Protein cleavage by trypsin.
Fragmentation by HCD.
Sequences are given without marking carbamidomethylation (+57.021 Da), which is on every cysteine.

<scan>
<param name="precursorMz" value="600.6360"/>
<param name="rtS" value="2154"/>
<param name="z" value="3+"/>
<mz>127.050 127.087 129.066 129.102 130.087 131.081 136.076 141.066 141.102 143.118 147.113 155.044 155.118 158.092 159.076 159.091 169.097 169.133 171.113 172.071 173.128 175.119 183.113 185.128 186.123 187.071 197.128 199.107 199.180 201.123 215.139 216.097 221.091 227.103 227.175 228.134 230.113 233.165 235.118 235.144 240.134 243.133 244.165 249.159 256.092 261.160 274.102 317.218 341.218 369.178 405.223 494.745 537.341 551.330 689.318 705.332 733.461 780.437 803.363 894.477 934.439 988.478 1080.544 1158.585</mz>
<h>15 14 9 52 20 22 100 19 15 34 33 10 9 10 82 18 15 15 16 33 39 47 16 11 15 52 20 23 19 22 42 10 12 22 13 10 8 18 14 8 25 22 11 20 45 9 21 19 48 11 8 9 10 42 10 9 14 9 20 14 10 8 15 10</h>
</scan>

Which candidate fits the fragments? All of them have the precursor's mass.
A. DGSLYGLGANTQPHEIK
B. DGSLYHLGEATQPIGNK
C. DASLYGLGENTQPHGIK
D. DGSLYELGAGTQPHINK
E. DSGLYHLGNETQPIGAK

Option C: DASLYGLGENTQPHGIK. How many b and y ions does each candidate match? 1 for A, 3 for B, 8 for C, 4 for D and 1 for E.

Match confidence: 99%
Interpreted peaks:
136.08  immonium Y
159.08  a2
187.07  b2
129.10  y1-18
256.09  b3-18
551.33  y5
147.11  y1
274.10  b3
130.09  y1-17
317.22  y3
1080.54  y10
894.48  y8
369.18  b4-18
228.13  internal-GLG
780.44  y7
405.22  internal-PHGI